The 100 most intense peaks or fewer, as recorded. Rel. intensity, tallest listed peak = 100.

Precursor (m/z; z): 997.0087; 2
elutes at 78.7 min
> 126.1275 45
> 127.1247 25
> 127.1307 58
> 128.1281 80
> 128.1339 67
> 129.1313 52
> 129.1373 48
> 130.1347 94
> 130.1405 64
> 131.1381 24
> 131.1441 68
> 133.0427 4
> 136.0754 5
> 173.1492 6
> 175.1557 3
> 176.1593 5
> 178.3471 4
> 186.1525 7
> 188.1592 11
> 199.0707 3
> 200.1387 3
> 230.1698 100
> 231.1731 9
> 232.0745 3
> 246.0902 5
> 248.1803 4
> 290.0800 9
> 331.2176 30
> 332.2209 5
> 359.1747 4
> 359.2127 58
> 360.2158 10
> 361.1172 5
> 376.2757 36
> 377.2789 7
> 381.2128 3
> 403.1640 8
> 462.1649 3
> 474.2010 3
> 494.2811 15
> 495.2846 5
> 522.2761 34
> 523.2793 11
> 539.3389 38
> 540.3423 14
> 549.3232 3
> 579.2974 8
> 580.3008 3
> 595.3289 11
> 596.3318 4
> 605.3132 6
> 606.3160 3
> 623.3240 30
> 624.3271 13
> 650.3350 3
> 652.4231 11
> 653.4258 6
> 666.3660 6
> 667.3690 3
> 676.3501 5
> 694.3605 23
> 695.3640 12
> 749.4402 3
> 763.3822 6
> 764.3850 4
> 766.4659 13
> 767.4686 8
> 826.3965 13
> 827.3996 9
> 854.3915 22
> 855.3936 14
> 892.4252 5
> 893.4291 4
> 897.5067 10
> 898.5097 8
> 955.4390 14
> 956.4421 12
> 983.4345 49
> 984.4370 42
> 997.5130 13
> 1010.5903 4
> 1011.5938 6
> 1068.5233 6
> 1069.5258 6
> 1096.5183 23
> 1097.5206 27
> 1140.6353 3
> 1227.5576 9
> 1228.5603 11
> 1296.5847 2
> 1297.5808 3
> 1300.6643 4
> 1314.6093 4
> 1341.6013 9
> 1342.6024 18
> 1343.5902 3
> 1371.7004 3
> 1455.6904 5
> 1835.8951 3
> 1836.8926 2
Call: [+229.1629]-EYTAC[+57.0215]ELMNIYK[+229.1629] - almost certain, 99%
PTMs: a TMT 6/10/11-plex tag on the N-terminus, carbamidomethylation on C5 and a TMT 6/10/11-plex tag on K12
Cleavages seen: 11 of 11
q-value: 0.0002
Precursor neutral mass: 1992.003 Da
Order not fixed by the main ion series: none
Fragment assignments: 126.1275 reporter; 127.1247 reporter; 127.1307 reporter; 128.1281 reporter; 128.1339 reporter; 129.1313 reporter; 129.1373 reporter; 130.1347 reporter; 130.1405 reporter; 131.1381 reporter; 131.1441 reporter; 133.0427 imm. C(cam); 136.0754 imm. Y; 230.1698 tag ion; 231.1731 tag ion isotope; 232.0745 int. AC[+57.0215]; 246.0902 int. MN; 290.0800 int. C[+57.0215]E; 331.2176 a1; 332.2209 a1 isotope; 359.1747 int. LMN; 359.2127 b1; 360.2158 b1 isotope; 361.1172 int. AC[+57.0215]E; 376.2757 y1; 377.2789 y1 isotope; 403.1640 int. C[+57.0215]EL; 462.1649 int. TAC[+57.0215]E; 474.2010 int. AC[+57.0215]EL; 494.2811 a2; 495.2846 a2 isotope; 522.2761 b2; 523.2793 b2 isotope; 539.3389 y2; 540.3423 y2 isotope; 595.3289 a3; 596.3318 a3 isotope; 605.3132 b3-H2O; 606.3160 b3-H2O isotope; 623.3240 b3; 624.3271 b3 isotope; 650.3350 y8++; 652.4231 y3; 653.4258 y3 isotope; 666.3660 a4; 667.3690 a4 isotope; 676.3501 b4-H2O; 694.3605 b4; 695.3640 b4 isotope; 749.4402 y4-NH3; 766.4659 y4; 767.4686 y4 isotope; 826.3965 a5; 827.3996 a5 isotope; 854.3915 b5; 855.3936 b5 isotope; 897.5067 y5; 898.5097 y5 isotope; 955.4390 a6; 956.4421 a6 isotope; 983.4345 b6; 984.4370 b6 isotope; 1010.5903 y6; 1011.5938 y6 isotope; 1068.5233 a7; 1069.5258 a7 isotope; 1096.5183 b7; 1097.5206 b7 isotope; 1227.5576 b8; 1228.5603 b8 isotope; 1341.6013 b9

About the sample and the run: The study covers Homo sapiens and Mus musculus. Experimental condition: material: patient-derived xenograft tumor; clinical group: ER-positive breast cancer; fraction: 05. Protease: trypsin. Which instrument and fragmentation? LTQ Orbitrap and HCD.